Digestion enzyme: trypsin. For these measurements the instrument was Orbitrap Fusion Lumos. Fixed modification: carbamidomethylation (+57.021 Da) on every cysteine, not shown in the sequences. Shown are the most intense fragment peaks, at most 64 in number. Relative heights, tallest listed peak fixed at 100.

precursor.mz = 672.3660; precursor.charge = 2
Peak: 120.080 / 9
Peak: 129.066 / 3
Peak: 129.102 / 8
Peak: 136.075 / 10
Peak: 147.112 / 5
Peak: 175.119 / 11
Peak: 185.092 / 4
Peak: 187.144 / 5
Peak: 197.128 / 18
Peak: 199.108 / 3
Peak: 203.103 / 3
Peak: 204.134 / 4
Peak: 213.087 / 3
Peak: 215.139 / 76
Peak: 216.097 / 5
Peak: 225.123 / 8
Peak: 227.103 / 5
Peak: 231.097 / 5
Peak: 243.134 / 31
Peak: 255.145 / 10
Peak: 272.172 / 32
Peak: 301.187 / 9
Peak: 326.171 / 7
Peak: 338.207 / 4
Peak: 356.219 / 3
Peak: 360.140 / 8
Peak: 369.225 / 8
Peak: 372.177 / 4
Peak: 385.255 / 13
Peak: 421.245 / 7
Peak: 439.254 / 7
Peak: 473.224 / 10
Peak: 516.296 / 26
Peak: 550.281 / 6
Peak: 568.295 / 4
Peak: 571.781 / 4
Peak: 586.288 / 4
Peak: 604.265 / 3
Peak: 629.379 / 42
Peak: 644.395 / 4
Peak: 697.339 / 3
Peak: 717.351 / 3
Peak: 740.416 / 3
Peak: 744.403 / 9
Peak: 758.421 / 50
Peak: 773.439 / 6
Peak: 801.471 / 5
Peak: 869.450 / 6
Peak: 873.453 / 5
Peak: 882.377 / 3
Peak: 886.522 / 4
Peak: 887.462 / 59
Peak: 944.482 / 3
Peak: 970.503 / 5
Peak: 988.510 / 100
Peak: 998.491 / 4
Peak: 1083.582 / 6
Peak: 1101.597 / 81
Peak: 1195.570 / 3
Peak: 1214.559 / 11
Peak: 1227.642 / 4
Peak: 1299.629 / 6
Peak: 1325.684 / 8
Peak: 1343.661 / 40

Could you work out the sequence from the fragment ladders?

Precursor m/z 672.3660 at 2+ works out to 1342.717 Da neutral mass.

Here is the y series, read from the C-terminus and starting from water plus a proton (19.018):
y1 175.119: +156.101 = R
y2 272.172: +97.053 = P
y3 385.255: +113.083 = L/I
y4 516.296: +131.041 = M
y5 629.379: +113.083 = L/I
y6 758.421: +129.042 = E
y7 887.462: +129.041 = E
y8 988.510: +101.048 = T
y9 1101.597: +113.087 = L/I
From the last y ion to the intact peptide (MH+): 242.13 = maybe E + L/I, or K + N; order not shown

b ladder from the N-terminus, baseline proton = 1.007:
b2 243.134: +242.127 = maybe E + L/I, or K + N; order not shown
b3 356.219: +113.085 = L/I

What the steps support is (242.127 Da)LTEELMLPR; they leave the rest open. Any L could be I.

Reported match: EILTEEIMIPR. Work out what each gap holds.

242.127: EI, 242.127 by calculation
Calculated mass 1342.717 Da; observed 1342.717 Da.

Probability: 99%
Fragment matches: 175.119 -> y1; 203.103 -> int(TE-CO); 213.087 -> int(TE-H2O); 215.139 -> a2; 225.123 -> b2-H2O; 231.097 -> int(TE); 243.134 -> b2; 255.145 -> y2-NH3; 272.172 -> y2; 338.207 -> b3-H2O; 356.219 -> b3; 360.140 -> int(TEE); 372.177 -> int(EEI); 385.255 -> y3; 439.254 -> b4-H2O; 473.224 -> int(LTEE); 516.296 -> y4; 568.295 -> b5-H2O; 629.379 -> y5; 697.339 -> b6-H2O; 740.416 -> y6-H2O; 758.421 -> y6; 869.450 -> y7-H2O; 887.462 -> y7; 970.503 -> y8-H2O; 988.510 -> y8; 1083.582 -> y9-H2O; 1101.597 -> y9